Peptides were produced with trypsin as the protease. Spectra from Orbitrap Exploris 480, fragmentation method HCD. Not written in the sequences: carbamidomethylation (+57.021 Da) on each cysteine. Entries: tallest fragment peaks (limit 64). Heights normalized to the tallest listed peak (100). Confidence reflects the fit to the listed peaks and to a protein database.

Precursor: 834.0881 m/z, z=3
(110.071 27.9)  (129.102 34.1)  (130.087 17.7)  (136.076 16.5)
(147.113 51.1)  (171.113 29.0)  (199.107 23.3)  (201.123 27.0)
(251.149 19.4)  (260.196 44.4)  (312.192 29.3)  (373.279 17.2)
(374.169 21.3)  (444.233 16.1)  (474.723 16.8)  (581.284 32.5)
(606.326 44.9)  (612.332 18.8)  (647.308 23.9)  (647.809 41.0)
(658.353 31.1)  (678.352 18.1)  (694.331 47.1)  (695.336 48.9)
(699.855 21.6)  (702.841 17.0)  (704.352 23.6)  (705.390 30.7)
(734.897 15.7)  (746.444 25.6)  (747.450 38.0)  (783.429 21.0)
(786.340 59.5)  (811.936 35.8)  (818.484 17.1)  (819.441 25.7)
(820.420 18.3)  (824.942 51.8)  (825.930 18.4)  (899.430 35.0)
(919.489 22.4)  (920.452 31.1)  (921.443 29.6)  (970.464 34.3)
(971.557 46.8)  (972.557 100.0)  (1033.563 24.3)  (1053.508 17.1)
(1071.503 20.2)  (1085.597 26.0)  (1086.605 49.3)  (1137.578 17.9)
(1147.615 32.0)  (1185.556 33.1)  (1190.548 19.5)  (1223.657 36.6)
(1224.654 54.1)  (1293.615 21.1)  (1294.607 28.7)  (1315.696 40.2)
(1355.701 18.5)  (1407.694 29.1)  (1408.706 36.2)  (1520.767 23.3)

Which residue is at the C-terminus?
Lysine, written K.

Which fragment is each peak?
147.113 y1+ +K, 606.326 y6+, 705.390 y7+ +V, 818.484 y8+ +L, 1033.563 y10+ +NT, 1147.615 y11+ +N, 1315.696 y13+ +PA, 658.353 y13++, 251.149 b2+ +HI, 786.340 b7+, 899.430 b8+ +I, 970.464 b9+ +A, 1071.503 b10+ +T, 1185.556 b11+ +N, 129.102 y1-H2O+, 130.087 y1-NH3+, 1053.508 b10-H2O+, 110.071 imm(H)

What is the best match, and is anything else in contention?
HIFDGTDIATNPANNTLVGTGPFK (prob. 99%)